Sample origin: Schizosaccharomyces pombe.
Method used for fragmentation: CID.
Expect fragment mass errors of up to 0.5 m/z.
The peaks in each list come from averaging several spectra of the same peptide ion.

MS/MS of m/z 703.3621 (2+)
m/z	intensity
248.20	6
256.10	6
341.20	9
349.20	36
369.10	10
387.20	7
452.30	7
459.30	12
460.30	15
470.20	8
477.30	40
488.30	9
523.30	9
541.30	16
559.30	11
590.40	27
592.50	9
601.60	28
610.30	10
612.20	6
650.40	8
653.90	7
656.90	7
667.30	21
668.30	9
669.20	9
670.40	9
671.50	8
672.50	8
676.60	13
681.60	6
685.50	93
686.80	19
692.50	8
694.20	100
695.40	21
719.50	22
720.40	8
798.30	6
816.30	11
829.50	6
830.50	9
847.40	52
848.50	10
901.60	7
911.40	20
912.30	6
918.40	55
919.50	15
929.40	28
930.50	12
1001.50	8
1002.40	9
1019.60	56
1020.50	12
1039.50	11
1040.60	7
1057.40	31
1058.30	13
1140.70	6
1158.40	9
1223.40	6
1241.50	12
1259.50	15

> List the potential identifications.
{"ADSLTAQELQTTK": "99%"}

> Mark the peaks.
y2 248.20 | b3-H2O 256.10 | y3 349.20 | b4-H2O 369.10 | b4 387.20 | y4-H2O 459.30 | a5 or y4-NH3 460.30 | b5-H2O 470.20 | y4 477.30 | b5 488.30 | b6-H2O 541.30 | b6 559.30 | y5 590.40 | y11++ 610.30 | b7-NH3 670.40 | parent-H2O++ 694.20 | y6 719.50 | y6 13C 720.40 | b8-H2O 798.30 | b8 816.30 | y7-H2O 829.50 | y7 847.40 | y7 13C 848.50 | b9-H2O 911.40 | y8 918.40 | y8 13C 919.50 | b9 929.40 | b9 13C 930.50 | y9-H2O 1001.50 | y9-NH3 1002.40 | y9 1019.60 | y9 13C 1020.50 | b10-H2O 1039.50 | b10 1057.40 | b10 13C 1058.30 | b11-H2O 1140.70 | b11 1158.40 | b12-H2O 1241.50 | b12 1259.50

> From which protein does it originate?
Septin homolog spn3 (spn3, P48008), residues 163 to 175.

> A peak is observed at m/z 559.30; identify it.
m/z 559.30 is assigned as b6, that is, the first 6 residues (ADSLTA), charge 1+.

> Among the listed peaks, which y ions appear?
y2, y3, y4, y5, y6, y7, y8, y9 and y11.

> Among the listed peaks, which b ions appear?
b4, b5, b6, b8, b9, b10, b11 and b12.